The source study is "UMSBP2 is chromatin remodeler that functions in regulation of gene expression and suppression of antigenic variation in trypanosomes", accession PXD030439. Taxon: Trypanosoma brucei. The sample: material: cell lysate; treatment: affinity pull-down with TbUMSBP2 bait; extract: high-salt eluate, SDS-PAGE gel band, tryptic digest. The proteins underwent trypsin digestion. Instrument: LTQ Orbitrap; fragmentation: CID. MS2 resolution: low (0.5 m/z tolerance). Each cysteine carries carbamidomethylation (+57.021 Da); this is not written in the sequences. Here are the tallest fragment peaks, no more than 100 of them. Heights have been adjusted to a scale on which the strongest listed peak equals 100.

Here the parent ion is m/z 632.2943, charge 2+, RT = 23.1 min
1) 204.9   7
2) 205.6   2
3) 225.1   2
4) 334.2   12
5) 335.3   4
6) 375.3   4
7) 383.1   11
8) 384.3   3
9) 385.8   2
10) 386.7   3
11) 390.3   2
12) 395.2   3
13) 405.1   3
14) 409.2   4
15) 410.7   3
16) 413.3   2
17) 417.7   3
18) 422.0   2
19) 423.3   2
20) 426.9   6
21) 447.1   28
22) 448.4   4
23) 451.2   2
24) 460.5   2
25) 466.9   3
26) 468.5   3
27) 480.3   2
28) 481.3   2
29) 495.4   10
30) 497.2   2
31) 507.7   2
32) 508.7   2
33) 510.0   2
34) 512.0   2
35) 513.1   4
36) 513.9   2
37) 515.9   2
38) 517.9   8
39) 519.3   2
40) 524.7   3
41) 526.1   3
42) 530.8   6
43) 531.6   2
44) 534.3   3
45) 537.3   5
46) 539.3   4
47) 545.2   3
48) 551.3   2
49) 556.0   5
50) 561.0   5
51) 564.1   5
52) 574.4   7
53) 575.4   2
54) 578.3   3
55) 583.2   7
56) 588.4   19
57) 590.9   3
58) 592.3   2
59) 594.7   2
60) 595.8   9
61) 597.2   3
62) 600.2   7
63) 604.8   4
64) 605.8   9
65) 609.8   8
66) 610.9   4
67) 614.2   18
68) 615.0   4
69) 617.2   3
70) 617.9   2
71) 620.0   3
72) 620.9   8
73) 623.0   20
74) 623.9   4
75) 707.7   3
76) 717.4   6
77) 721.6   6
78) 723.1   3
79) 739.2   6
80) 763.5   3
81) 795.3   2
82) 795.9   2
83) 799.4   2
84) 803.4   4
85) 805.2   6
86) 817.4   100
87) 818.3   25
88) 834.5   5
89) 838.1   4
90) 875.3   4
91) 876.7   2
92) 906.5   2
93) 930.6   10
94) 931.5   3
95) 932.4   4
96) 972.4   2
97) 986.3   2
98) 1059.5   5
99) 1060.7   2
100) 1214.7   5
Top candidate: GM(+15.99)ELPDSELEK (confidence 98%)
Modified residues: oxidation on M2
Elemental formula: C52H86N12O22S
Share of listed intensity explained: 39%
Bond coverage: 4 of 10
Protein match: Thimet oligopeptidase A, putative (Tb07.8P12.250, Q57U35)
Position in protein: 153-163
Protein's organism: Trypanosoma brucei
Measured neutral mass: 1262.574 Da
Residues whose order the peaks leave open: G1-M2, P5-E8, L9-K11
Ion assignments: b3 (334.2); b4 (447.1); y5-NH3 (588.4); p-H2O++ (623.0); y7 (817.4); y7 isotope (818.3); b8 (875.3); y8 (930.6); y8 isotope (931.5); y9 (1059.5)